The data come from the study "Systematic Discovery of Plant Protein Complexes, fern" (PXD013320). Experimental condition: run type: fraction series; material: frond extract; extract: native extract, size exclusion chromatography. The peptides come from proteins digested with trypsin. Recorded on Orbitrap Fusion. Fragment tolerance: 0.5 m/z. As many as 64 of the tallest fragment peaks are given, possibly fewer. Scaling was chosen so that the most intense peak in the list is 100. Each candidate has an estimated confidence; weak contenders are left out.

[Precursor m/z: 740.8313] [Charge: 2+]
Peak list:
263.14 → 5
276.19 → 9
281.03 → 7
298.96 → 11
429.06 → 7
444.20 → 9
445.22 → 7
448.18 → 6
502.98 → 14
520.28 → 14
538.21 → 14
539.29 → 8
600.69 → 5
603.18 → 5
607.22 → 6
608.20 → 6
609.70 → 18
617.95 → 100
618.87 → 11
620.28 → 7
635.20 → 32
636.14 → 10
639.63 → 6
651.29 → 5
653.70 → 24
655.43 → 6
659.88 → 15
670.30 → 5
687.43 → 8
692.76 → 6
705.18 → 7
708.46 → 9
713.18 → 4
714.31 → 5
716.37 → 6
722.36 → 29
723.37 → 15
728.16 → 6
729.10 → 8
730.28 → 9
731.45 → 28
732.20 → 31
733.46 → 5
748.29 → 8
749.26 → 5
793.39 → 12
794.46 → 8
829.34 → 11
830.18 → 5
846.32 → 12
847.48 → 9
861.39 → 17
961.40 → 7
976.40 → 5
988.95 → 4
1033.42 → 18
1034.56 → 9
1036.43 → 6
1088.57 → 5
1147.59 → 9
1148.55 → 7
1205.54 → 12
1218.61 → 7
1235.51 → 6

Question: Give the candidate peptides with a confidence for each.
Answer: FDANGDLIDEDTR
Estimated confidence: high

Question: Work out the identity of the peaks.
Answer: 263.14 = b2, 276.19 = y2, 448.18 = b4, 520.28 = y4, 603.18 = b6-NH3, 609.70 = y11(2+), 620.28 = b6, 635.20 = y5, 636.14 = y5 M+1, 716.37 = b7-NH3, 730.28 = y6-H2O, 732.20 = p-H2O(2+), 733.46 = b7, 748.29 = y6, 829.34 = b8-NH3, 830.18 = b8-NH3 M+1, 846.32 = b8, 861.39 = y7, 961.40 = b9, 976.40 = y8, 1033.42 = y9, 1034.56 = y9 M+1, 1147.59 = y10, 1148.55 = y10 M+1, 1205.54 = b11, 1218.61 = y11

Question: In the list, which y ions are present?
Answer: y2, y4, y5, y6, y7, y8, y9, y10 and y11.

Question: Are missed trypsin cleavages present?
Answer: None were missed.

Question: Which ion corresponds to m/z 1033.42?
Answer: m/z 1033.42 is labelled y9, which refers to the last 9 residues (GDLIDEDTR), charge 1+.

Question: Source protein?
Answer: NAD(P)H dehydrogenase (quinone) (KP509_07G065000, A0A8T2UFC6), residues 169 to 181.